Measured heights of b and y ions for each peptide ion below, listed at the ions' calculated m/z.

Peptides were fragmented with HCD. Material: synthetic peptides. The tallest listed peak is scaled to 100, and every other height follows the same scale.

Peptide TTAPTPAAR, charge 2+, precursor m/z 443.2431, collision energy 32
175.119 7 y1
203.103 14 b2
207.627 9 y4(2+)
306.677 19 y6(2+)
317.193 3 y3
342.195 2 y7(2+)
414.246 57 y4
515.294 13 y5
612.346 100 y6
683.383 46 y7
784.431 3 y8

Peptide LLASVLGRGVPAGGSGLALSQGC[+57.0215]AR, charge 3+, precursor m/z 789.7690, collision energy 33
175.119 21 y1
227.175 51 b2
246.156 6 y2
298.213 12 b3
385.245 5 b4
406.187 4 y3
463.208 33 y4
484.313 9 b5
591.267 27 y5
597.397 3 b6
678.299 100 y6
696.902 5 b16(2+)
701.349 13 y15(2+)
791.383 84 y7
810.520 3 b8
857.444 4 y18(2+)
862.420 87 y8
867.541 11 b9
885.955 23 y19(2+)
942.497 32 y20(2+)
966.609 99 b10
975.504 13 y9
992.031 10 y21(2+)
1032.526 19 y10
1035.547 28 y22(2+)
1071.066 58 y23(2+)
1119.557 8 y11
1127.608 4 y24(2+)
1134.699 7 b12
1176.579 8 y12
1191.721 6 b13
1233.600 16 y13
1304.638 8 y14
1335.774 4 b15
1392.796 17 b16
1401.690 21 y15
1505.880 3 b17
1576.917 3 b18

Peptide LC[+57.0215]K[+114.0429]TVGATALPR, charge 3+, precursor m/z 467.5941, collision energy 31
175.119 22 y1
272.172 51 y2
274.122 22 b2
279.174 17 y5(2+)
309.157 7 b4(2+)
385.256 66 y3
443.261 8 y9(2+)
456.293 100 y4
557.341 97 y5
617.308 19 b4
628.378 22 y6
685.399 96 y7
784.468 14 y8

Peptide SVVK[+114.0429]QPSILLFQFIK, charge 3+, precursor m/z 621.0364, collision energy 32
147.113 20 y1
187.108 75 b2
260.197 7 y2
286.176 11 b3
407.265 21 y3
528.314 8 b4
535.324 24 y4
656.373 14 b5
682.392 93 y5
788.466 14 y12(2+)
795.476 100 y6
840.457 16 b7
908.560 88 y7
953.541 24 b8
1021.644 26 y8
1066.625 13 b9
1108.677 8 y9
1205.729 68 y10

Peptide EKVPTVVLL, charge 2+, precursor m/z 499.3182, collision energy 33
132.102 44 y1
245.186 100 y2
258.145 9 b2
357.213 40 b3
377.229 3 b7(2+)
555.314 12 b5
654.382 78 b6
753.451 64 b7
866.535 8 b8

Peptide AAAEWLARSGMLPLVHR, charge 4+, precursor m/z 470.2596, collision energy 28
143.081 35 b2
175.119 9 y1
214.119 7 b3
311.195 61 y5(2+)
312.178 9 y2
343.161 3 b4
367.737 5 y6(2+)
411.246 26 y3
412.905 1 y11(3+)
450.599 2 y12(3+)
512.626 7 y13(3+)
524.330 18 y4
555.640 2 y14(3+)
579.319 2 y15(3+)
583.335 3 y10(2+)
618.853 26 y11(2+)
621.383 100 y5
675.395 37 y12(2+)
734.467 5 y6
768.435 51 y13(2+)
832.956 8 y14(2+)
1013.516 5 b10
1144.557 3 b11

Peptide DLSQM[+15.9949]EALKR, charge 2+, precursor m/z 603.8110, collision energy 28
175.119 20 y1
229.118 29 b2
303.214 11 y2
316.150 7 b3
382.210 3 y6(2+)
416.298 9 y3
444.209 2 b4
446.239 12 y7(2+)
487.335 13 y4
489.755 100 y8(2+)
546.298 32 y9(2+)
591.244 3 b5
616.378 18 y5
720.287 1 b6
763.413 20 y6
791.324 2 b7
891.472 8 y7
904.408 2 b8
978.504 20 y8

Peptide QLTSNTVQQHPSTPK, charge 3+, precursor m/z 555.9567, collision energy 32
147.113 17 y1
242.150 16 b2
244.166 69 y2
345.213 9 y3
461.741 11 y8(2+)
511.275 35 y9(2+)
529.298 100 y5
544.273 31 b5
561.799 44 y10(2+)
618.820 31 y11(2+)
645.320 8 b6
662.336 42 y12(2+)
666.357 35 y6
712.860 52 y13(2+)
769.402 12 y14(2+)
794.416 20 y7
922.474 54 y8
1021.543 13 y9

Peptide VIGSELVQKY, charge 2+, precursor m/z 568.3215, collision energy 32
182.081 6 y1
213.160 31 b2
270.181 4 b3
310.176 23 y2
357.213 1 b4
438.235 19 y3
486.256 22 b5
518.787 2 y9(2+)
537.303 13 y4
599.340 5 b6
650.387 11 y5
698.408 2 b7
779.430 6 y6
866.462 8 y7
923.483 100 y8
1036.567 11 y9

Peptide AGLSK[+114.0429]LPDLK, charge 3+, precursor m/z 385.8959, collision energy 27
129.066 8 b2
147.113 12 y1
236.642 16 y4(2+)
242.150 8 b3
260.197 62 y2
286.164 1 b5(2+)
375.224 10 y3
414.253 2 y6(2+)
457.769 11 y7(2+)
472.277 100 y4
514.311 7 y8(2+)
542.822 2 y9(2+)
571.320 17 b5
585.361 24 y5
684.404 4 b6
827.499 4 y6
914.531 9 y7